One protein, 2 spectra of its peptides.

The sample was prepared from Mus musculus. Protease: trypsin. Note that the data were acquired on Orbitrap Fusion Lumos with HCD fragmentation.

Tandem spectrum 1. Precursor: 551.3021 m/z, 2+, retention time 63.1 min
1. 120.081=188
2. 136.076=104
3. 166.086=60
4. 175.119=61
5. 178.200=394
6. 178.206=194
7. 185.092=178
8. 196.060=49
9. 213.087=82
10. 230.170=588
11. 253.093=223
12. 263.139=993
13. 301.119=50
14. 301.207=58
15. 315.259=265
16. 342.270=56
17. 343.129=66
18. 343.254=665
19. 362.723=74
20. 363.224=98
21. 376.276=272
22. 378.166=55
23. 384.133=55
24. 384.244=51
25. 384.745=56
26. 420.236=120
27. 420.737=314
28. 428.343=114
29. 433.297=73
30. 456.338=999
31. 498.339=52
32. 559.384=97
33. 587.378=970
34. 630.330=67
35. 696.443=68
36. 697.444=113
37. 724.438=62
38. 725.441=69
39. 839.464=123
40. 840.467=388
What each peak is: 166.086 -> y1+, 263.139 -> y2+, 378.166 -> y3+, 343.254 -> b1+, 456.338 -> b2+, 587.378 -> b3+, 724.438 -> b4+, 362.723 -> b4++, 839.464 -> b5+, 420.236 -> b5++, 315.259 -> a1+, 428.343 -> a2+, 559.384 -> a3+, 696.443 -> a4+, 185.092 -> DP-CO internal, 213.087 -> DP internal, 253.093 -> HD internal, 384.133 -> MHD internal, 120.081 -> imm. F, 230.170 -> cleaved tag
Best candidate: (tmt)-IIMHDPF - near certain

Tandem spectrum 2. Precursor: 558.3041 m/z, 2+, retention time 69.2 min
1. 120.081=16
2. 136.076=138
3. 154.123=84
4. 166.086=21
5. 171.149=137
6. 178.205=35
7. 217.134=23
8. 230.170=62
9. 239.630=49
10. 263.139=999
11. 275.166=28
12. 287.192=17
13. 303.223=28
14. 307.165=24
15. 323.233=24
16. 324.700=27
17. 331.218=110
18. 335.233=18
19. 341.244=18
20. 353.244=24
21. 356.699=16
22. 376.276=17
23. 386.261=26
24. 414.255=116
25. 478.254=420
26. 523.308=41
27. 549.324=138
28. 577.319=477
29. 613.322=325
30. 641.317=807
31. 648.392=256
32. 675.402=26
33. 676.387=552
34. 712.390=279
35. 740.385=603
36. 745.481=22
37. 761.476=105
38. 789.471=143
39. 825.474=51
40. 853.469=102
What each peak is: 166.086 -> y1+, 263.139 -> y2+, 331.218 -> b1+, 478.254 -> b2+, 641.317 -> b3+, 740.385 -> b4+, 853.469 -> b5+, 414.255 -> b2-CH4SO+, 577.319 -> b3-CH4SO+, 676.387 -> b4-CH4SO+, 789.471 -> b5-CH4SO+, 303.223 -> a1+, 613.322 -> a3+, 712.390 -> a4+, 825.474 -> a5+, 120.081 -> imm. F, 136.076 -> imm. Y, 230.170 -> cleaved tag
Best candidate: (tmt)-TM(ox)YVIPF - near certain

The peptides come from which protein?
Phosphoenolpyruvate carboxykinase, cytosolic [GTP] (Pck1, Q9Z2V4).

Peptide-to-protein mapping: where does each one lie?
TMYVIPF (138-144), IIMHDPF (474-480).

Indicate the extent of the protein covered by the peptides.
A total of 14 of 622 residues (2%).